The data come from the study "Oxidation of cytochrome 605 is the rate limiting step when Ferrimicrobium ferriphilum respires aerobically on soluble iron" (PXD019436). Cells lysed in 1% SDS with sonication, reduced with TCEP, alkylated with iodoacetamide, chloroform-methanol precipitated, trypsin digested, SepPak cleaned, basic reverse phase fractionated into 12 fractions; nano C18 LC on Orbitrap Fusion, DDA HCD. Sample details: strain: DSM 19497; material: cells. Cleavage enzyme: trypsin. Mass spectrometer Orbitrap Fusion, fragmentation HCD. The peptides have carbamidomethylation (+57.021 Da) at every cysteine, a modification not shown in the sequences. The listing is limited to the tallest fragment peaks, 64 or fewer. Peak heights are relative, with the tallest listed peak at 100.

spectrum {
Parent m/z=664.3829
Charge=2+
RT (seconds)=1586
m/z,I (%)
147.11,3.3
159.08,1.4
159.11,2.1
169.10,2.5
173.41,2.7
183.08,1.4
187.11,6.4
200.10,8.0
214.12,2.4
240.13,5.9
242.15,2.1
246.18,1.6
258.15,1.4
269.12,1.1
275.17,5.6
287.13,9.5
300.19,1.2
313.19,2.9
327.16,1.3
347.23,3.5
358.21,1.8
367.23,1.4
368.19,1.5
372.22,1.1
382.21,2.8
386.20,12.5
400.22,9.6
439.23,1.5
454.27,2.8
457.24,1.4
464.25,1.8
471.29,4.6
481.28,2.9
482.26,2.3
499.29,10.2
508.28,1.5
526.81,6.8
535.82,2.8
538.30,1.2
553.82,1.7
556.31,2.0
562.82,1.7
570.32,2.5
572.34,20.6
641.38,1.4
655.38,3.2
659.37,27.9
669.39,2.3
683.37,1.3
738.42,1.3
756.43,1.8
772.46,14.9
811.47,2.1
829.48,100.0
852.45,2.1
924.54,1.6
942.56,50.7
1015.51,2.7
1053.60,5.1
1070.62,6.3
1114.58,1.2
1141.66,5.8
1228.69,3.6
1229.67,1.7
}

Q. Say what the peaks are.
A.
- 147.11: y(1)
- 246.18: y(2)
- 347.23: y(3)
- 572.34: y(5)
- 659.37: y(6)
- 772.46: y(7)
- 829.48: y(8)
- 942.56: y(9)
- 1070.62: y(10)
- 535.82: y(10)++
- 1141.66: y(11)
- 1228.69: y(12)
- 187.11: b(2)
- 258.15: b(3)
- 386.20: b(4)
- 499.29: b(5)
- 556.31: b(6)
- 669.39: b(7)
- 756.43: b(8)
- 811.47: y(8)-H2O
- 924.54: y(9)-H2O
- 1053.60: y(10)-NH3
- 526.81: y(10)-H2O++
- 562.82: y(11)-NH3++
- 169.10: b(2)-H2O
- 240.13: b(3)-H2O
- 368.19: b(4)-H2O
- 481.28: b(5)-H2O
- 482.26: b(5)-NH3
- 538.30: b(6)-H2O
- 738.42: b(8)-H2O
- 159.11: a(2)
- 358.21: a(4)
- 471.29: a(5)
- 655.38: prec-H2O++
- 159.08: SA internal
- 200.10: AQ internal
- 242.15: QL internal
- 269.12: SAQ-H2O internal
- 287.13: SAQ internal
- 313.19: AQL internal
- 327.16: PQT internal
- 400.22: SAQL internal

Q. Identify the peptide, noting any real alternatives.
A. VSAQLGLSPQTVK - 99%

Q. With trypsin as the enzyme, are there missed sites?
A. The peptide contains none.